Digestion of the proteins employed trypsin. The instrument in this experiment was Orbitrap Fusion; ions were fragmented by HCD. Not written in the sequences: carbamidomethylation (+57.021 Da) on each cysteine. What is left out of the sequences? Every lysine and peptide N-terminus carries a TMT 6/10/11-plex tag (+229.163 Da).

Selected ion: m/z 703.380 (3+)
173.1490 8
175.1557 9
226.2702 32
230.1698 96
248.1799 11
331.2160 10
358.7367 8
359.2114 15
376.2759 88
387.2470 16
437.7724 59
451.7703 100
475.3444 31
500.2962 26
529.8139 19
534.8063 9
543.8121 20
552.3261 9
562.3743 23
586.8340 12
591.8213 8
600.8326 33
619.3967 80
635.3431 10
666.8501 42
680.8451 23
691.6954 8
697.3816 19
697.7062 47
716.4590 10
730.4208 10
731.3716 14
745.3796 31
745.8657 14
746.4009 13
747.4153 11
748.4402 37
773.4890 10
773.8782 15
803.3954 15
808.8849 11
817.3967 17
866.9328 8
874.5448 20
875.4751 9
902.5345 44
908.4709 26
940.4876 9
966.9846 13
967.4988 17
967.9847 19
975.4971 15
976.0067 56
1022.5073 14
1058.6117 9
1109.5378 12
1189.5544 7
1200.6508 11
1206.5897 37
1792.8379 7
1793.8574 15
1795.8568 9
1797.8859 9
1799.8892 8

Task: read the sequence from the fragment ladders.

Precursor m/z = 703.380, charge = 3+, neutral mass = 2107.118 Da.

The y series goes from the C-terminus, and its starting value is water plus a proton (19.018):
y1 376.2759: +357.2581 = K(+229.16)
y2 475.3444: +99.0685 = V
y3 562.3743: +87.0299 = S
y4 619.3967: +57.0224 = G
y5 748.4402: +129.0435 = E
y6 908.4709: +160.0307 = C(+57.02)
y7 1022.5073: +114.0364 = N
y8 1109.5378: +87.0305 = S
y9 1206.5897: +97.0519 = P
Step from the last y ion to MH+: 901.54 = a gap, left open

Reading from the N-terminal end, the b series starts at a proton (1.007):
b1 359.2114: +358.2041 = E with the terminal +229.16
b2 716.4590: +357.2476 = K(+229.16)
b3 773.4890: +57.0300 = G
b4 902.5345: +129.0455 = E
b? 1200.6508: +298.1163 = a gap, left open

EKGEPSNCEGSVK matches; calculated mass 2107.119 Da.

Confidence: 99%
Fragment assignments: tag ion (230.1698), a1 (331.2160), b2(2+) (358.7367), b1 (359.2114), y1 (376.2759), b3(2+) (387.2470), b4(2+) (451.7703), y2 (475.3444), b5(2+) (500.2962), b6-18(2+) (534.8063), b6(2+) (543.8121), y3 (562.3743), b7-18(2+) (591.8213), b7(2+) (600.8326), y4 (619.3967), b8(2+) (680.8451), precursor-18(3+) (697.3816), precursor-17(3+) (697.7062), b2 (716.4590), y5-18 (730.4208), b9(2+) (745.3796), y5 (748.4402), b3 (773.4890), b10(2+) (773.8782), b11-17(2+) (808.8849), b11(2+) (817.3967), b12(2+) (866.9328), y12(2+) (875.4751), b4 (902.5345), y6 (908.4709), y7 (1022.5073), y8 (1109.5378), y9-17 (1189.5544), b7 (1200.6508), y9 (1206.5897)